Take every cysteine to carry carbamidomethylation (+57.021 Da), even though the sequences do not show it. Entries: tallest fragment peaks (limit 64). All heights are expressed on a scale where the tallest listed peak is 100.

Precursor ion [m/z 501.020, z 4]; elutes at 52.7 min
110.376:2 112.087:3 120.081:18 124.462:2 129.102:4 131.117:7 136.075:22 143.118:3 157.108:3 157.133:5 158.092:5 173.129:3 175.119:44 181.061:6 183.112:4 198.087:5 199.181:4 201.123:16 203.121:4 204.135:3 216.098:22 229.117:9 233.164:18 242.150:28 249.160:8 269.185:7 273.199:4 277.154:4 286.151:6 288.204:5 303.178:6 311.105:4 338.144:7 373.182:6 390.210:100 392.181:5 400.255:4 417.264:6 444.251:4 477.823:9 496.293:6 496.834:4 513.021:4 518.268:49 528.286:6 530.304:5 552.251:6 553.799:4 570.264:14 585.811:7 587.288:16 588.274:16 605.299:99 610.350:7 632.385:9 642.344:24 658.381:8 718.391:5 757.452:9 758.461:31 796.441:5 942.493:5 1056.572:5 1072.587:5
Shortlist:
1. FLRSKM(+15.99)YLDLLSQSQR: near certain
Modifications: oxidation on M6
Formula: C88H145N25O26S
Matched intensity: 72%
Cleavages seen: 11 of 15
Measured neutral mass: 2000.051 Da
Stretches of unproven order: F1-R3, S4-K5, M6-Y7
Ions assigned: imm. R-NH3 112.09; imm. F 120.08; imm. Y 136.08; y1-H2O 157.11; y1-NH3 158.09; internal LS-CO 173.13; y1 175.12; internal LS-H2O 183.11; internal SQ-H2O 198.09; internal LS 201.12; internal SQ 216.10; internal LD 229.12; a2 233.16; internal YL-CO 249.16; internal YL 277.15; y2-NH3 286.15; y2 303.18; internal M(+15.99)Y 311.11; y3-NH3 373.18; y3 390.21; internal YLD 392.18; b3 417.26; y4 518.27; b8++ 528.29; y9++ 530.30; b9++ 585.81; y5-H2O 587.29; y5-NH3 588.27; y5 605.30; b5 632.39; b10++ 642.34; y6 718.39; b7 942.49

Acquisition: Sampled organism(s): Homo sapiens. Digestion protease: trypsin. The spectra were recorded with HCD fragmentation.